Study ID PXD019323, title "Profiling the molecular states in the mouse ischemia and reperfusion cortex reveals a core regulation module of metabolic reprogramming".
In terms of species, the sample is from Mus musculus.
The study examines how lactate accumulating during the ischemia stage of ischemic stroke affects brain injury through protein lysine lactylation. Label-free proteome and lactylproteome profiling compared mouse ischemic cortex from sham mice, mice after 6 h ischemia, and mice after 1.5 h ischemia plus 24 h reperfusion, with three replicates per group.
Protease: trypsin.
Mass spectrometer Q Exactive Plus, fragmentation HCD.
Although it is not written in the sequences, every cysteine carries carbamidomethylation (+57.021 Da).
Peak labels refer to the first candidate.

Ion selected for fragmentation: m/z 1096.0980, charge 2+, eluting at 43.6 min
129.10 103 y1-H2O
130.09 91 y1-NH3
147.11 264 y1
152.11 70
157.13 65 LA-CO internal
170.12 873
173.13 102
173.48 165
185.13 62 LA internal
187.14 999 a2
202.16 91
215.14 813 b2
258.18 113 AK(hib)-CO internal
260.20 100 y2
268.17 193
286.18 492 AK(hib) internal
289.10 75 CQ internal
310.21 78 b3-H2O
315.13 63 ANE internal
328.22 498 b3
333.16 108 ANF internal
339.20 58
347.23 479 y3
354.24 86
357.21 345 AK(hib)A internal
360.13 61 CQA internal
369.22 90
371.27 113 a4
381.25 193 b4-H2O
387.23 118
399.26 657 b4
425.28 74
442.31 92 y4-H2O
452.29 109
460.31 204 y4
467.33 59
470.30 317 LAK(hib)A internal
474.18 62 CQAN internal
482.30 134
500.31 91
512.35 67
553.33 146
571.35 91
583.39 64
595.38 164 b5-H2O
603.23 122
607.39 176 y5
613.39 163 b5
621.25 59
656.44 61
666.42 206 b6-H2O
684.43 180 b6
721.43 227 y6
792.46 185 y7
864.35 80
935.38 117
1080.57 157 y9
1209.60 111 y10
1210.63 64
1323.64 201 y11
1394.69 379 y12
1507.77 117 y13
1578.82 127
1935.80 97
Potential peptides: {"TLLAK(hib)AIANECQANFISIK": "highly likely, 90%"}
Molecular formula: C97H163N25O30S | Intensity explained: 72% | Bonds covered: 16 of 18 | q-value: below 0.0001 | Observed mass: 2190.181 Da